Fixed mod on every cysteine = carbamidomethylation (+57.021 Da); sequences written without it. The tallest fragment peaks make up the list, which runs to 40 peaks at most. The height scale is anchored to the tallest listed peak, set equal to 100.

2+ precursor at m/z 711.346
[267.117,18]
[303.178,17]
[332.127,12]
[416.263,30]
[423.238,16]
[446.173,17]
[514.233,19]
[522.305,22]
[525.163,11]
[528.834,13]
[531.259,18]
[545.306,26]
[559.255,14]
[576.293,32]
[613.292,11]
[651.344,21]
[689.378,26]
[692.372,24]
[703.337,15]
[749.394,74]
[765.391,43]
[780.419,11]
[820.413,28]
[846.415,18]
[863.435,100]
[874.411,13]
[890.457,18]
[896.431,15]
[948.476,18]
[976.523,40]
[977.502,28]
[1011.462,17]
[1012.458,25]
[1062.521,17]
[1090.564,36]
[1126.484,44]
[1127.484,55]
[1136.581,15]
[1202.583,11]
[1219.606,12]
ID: AMENLNGFELAGR [0.99]
Formula: C60H96N18O20S
Explained intensity: 45%
Cleavages seen: 9 of 12
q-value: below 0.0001
Neutral mass: 1420.677 Da
Interpreted peaks: 863.435 y8, 749.394 y7, 976.523 y9, 1090.564 y10, 416.263 y4, 545.306 y5, 692.372 y6, 846.415 y8-NH3, 531.259 a5, 446.173 b4, 303.178 y3, 559.255 b5, 1219.606 y11, 332.127 b3, 1202.583 y11-NH3
Probably mixed in: YMDDMNEVFTR (2+), giving 423.238 y3, 522.305 y4, 525.163 b4, 651.344 y5, 765.391 y6, 896.431 y7, 1011.462 y8, 1126.484 y9

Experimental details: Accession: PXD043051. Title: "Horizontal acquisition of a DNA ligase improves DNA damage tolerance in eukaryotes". Sample from Adineta vaga. Conditions of this sample: material: whole animal soluble protein extract. The digestion used trypsin. MS/MS acquired on timsTOF Pro.